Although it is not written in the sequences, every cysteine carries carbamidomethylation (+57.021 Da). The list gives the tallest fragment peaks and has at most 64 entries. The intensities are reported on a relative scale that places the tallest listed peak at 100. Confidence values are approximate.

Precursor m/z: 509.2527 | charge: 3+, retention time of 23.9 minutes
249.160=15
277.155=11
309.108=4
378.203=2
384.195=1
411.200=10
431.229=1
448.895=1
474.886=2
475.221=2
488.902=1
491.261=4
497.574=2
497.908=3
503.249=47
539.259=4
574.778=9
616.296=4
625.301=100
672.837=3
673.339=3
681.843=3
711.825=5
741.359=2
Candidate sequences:
1. YLTAAQHGFFNEK, very likely
Mods: none | Calculated monoisotopic mass: 1524.7361 Da | Error: +0.1 ppm | Intensity explained: 86% | Backbone bonds with an ion: 5 of 12 | Protein match: Glutathione peroxidase homolog BsaA (bsaA, P64290) | Residues: 109-121
Annotated peaks: 741.359 = y6+; 539.259 = y9++; 574.778 = y10++; 625.301 = y11++; 681.843 = y12++; 277.155 = b2+; 378.203 = b3+; 616.296 = y11-H2O++; 672.837 = y12-H2O++; 431.229 = b4-H2O+; 384.195 = b7-H2O++; 249.160 = a2+; 503.249 = prec-H2O+++; 673.339 = y12-H2O++ isotope

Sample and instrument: The sample analysed here came from Staphylococcus aureus. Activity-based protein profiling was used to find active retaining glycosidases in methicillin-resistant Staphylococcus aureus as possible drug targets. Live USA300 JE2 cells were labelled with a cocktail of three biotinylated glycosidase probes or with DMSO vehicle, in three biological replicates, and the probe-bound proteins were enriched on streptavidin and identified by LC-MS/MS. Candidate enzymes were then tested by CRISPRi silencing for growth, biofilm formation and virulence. Recorded for this sample: strain: USA300 JE2; material: cells; medium: tryptic soy agar with 100 mM MgCl2; time: 24 h growth; extract: streptavidin enrichment of probe-labelled proteins. The proteins were cleaved with trypsin. Precursors were fragmented using CID; instrument: LTQ Orbitrap.